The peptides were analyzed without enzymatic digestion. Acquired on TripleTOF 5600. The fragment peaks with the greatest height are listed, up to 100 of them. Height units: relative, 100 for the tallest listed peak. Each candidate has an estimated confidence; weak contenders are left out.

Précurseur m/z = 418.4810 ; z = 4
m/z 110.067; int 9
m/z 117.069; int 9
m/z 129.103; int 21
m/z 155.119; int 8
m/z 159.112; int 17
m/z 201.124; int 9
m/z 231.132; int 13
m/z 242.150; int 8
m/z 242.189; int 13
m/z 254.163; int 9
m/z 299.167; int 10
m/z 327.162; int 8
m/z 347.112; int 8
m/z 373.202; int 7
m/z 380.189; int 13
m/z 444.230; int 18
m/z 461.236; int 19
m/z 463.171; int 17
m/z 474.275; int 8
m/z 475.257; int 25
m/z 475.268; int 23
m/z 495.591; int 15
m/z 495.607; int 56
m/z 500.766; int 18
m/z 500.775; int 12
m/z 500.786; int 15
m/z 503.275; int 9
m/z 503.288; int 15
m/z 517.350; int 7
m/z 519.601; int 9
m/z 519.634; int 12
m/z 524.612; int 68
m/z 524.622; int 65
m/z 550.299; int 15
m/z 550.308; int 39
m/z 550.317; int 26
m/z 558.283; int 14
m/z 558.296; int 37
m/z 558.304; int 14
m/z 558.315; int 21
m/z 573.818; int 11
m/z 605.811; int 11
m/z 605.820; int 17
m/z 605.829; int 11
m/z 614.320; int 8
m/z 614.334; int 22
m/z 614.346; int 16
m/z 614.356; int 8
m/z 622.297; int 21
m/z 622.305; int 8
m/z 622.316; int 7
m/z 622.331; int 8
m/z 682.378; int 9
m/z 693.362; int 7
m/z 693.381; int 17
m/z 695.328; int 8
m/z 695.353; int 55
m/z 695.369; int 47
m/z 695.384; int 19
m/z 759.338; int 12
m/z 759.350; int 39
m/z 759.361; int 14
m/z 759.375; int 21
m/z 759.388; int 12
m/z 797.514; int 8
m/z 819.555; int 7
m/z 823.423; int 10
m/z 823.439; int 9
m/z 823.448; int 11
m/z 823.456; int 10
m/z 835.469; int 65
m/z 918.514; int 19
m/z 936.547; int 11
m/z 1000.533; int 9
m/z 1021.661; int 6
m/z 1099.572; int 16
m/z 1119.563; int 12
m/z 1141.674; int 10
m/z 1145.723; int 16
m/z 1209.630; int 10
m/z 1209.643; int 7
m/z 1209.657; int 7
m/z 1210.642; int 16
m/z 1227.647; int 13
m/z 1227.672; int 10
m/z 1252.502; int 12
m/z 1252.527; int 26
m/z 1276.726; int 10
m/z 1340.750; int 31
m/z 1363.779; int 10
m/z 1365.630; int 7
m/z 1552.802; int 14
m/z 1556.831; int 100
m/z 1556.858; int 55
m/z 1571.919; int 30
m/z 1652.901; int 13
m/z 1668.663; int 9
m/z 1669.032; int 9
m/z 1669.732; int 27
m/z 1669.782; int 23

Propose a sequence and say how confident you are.
  VSGSIQVLKHM[+15.9949]SGRVG | 99%

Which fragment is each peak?
y5 = 475.26, y6 = 622.30, y7 = 759.36, y7++ = 380.19, y8++ = 444.23, y9 = 1000.53, y9++ = 500.78, y10++ = 550.31, y11 = 1227.67, y11++ = 614.33, y12 = 1340.75, y14+++ = 495.61, y15+++ = 524.61, y6-CH4SO = 558.30, y8-CH4SO = 823.46, y11-H2O = 1209.66, y11-NH3 = 1210.64, y11-NH3++ = 605.82, y13-CH4SO = 1363.78, a2 = 159.11

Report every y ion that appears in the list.
y5, y6, y7, y8, y9, y10, y11, y12, y14 and y15.

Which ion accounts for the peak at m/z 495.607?
The peak at m/z 495.607 is y14+++: the last 14 residues (GSIQVLKHMSGRVG), charge 3+.

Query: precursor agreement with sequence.
Referenced to the computed m/z of 418.4806, the error is +0.9 ppm.

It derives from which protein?
Syntaxin-10 (STX10, O60499), residues 170 to 185.